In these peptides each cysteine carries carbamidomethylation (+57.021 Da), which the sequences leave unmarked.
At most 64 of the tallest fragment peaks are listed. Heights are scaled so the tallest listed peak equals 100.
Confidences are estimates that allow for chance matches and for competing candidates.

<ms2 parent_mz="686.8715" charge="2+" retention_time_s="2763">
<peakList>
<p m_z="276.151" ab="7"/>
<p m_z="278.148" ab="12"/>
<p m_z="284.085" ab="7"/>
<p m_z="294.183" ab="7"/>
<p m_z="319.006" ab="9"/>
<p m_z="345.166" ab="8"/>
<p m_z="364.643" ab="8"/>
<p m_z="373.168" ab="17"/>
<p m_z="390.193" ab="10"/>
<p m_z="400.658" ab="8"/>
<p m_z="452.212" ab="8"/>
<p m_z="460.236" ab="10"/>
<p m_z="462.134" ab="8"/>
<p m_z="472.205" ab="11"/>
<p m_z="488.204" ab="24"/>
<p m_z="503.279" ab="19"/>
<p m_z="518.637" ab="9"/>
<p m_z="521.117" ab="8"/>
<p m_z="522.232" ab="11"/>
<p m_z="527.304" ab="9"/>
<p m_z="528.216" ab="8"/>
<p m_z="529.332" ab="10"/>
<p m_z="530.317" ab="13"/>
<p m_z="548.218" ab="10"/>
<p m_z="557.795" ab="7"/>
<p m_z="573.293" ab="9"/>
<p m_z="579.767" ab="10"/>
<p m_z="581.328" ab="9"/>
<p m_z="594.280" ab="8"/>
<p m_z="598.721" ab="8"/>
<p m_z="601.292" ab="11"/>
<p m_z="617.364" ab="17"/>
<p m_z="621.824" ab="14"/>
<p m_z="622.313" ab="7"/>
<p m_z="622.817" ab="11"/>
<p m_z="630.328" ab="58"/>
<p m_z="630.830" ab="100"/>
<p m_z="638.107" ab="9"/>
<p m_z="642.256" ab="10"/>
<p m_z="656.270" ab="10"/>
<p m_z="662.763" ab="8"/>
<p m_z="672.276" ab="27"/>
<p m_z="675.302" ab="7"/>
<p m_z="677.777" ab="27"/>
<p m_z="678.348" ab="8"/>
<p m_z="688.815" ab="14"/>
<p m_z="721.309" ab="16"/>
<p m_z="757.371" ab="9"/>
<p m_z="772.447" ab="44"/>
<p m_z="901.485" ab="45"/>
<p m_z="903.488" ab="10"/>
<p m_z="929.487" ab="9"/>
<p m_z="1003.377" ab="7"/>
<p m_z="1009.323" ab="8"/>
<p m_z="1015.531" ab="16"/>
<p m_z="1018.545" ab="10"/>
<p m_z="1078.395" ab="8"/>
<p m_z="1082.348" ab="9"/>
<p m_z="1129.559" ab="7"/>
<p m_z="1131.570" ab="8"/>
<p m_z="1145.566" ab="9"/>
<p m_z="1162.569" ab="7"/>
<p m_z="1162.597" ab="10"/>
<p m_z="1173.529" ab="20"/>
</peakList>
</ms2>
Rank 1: LPFNEGVILNEK
How sure: very high, 99%
Competing matches: n/a
Modified residues: none
Chemical formula: C63H101N15O19
Calculated mass: 1371.7398 Da
Error: -8.3 ppm
Bond coverage: 8 of 11
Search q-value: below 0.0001
Precursor neutral mass: 1371.728 Da
Fragment ions: 276.151 -> y2; 373.168 -> y3-NH3; 390.193 -> y3; 503.279 -> y4; 573.293 -> y10-NH3 2+; 601.292 -> b5; 630.328 -> y11 2+; 772.447 -> y7; 901.485 -> y8; 1015.531 -> y9; 1145.566 -> y10-NH3; 1162.597 -> y10

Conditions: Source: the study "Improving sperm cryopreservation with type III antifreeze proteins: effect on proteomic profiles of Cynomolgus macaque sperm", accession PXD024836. Experimental condition: organism: Macaca fascicularis; material: sperm. Digestion was done with trypsin. The instrument used was timsTOF Pro.